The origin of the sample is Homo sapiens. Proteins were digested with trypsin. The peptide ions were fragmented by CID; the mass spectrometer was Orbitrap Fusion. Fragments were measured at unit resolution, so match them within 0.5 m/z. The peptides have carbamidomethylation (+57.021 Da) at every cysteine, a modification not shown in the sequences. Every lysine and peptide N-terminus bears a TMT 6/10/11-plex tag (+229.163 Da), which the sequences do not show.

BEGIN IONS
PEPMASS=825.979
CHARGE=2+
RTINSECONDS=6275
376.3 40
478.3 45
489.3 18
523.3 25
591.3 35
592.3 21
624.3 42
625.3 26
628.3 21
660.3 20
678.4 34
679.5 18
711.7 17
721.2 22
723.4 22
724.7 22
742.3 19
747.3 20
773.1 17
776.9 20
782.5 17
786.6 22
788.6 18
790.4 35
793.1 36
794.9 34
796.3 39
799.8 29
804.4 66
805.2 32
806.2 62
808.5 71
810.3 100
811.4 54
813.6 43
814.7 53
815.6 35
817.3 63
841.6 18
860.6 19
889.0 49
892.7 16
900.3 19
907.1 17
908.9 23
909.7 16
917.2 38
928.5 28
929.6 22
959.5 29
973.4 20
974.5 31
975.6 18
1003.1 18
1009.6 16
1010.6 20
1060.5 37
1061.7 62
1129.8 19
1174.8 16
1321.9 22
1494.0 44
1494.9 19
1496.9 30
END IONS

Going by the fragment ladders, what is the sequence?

Since the precursor at m/z 825.979 has charge 2+, its neutral mass is 1649.943 Da.

Take water plus a proton (19.018) as the start and read the y series from the C-terminus:
y1 376.3: +357.3 = K(+229.16)
y2 523.3: +147.0 = F
y3 624.3: +101.0 = T
y4 723.4: +99.1 = V
y5 810.3: +86.9 = S
y6 973.4: +163.1 = Y
y7 1060.5: +87.1 = S
From: last y ion; to: whole peptide (MH+); difference: 590.5 = unidentified residues

b series, read from the N-terminus, starting from a proton (1.007):
b2 478.3: +477.3 = possibly F + T, or M(+15.99) + T, after taking off the terminal +229.16 (order not shown)
b3 591.3: +113.0 = L/I
b4 678.4: +87.1 = S
b6 928.5: +250.1 = possibly H + L/I, or S + Y (order not shown)

Partial sequence: <gap 477.3>LSYSVTFK. Mass does not tell L from I, so L stands for either.

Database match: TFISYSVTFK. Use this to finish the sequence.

477.3: [TMT6plex]-TF, 477.279 by calculation
The peptide's calculated mass is 1649.943 Da.

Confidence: 0.99
Peak assignments:
376.3 y(1)
478.3 b(2)
523.3 y(2)
591.3 b(3)
624.3 y(3)
660.3 b(4)-H2O
678.4 b(4)
679.5 b(4) M+1
723.4 y(4)
810.3 y(5)
811.4 y(5) M+1
817.3 prec-H2O++
928.5 b(6)
973.4 y(6)
1009.6 b(7)-H2O
1060.5 y(7)